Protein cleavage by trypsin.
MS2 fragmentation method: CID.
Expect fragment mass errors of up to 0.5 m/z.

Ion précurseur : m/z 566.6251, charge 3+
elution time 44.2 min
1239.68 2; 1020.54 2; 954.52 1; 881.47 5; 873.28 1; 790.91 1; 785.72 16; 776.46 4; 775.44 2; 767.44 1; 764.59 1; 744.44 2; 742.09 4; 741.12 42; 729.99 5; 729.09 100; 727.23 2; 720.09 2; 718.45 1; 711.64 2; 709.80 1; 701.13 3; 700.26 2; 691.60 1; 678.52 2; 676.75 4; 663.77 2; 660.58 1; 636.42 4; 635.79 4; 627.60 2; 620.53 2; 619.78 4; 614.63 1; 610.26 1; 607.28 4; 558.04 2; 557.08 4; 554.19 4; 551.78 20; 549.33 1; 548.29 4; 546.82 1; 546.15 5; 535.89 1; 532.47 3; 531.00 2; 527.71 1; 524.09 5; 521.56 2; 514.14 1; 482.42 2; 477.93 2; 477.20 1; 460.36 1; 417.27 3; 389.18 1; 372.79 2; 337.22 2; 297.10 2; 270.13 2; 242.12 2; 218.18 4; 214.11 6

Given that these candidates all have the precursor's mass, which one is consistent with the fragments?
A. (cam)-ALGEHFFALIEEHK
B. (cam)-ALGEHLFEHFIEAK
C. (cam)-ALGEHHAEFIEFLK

B, which is (cam)-ALGEHLFEHFIEAK.

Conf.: very likely, 85%
Peak annotations:
214.11: a(2)
218.18: y(2)
242.12: b(2)
524.09: y(13)^3
546.15: b(9)^2
607.28: y(5)
619.78: b(10)^2
635.79: y(10)^2
678.52: b(6)
729.09: y(12)^2
741.12: b(12)^2
744.44: y(6)
785.72: y(13)^2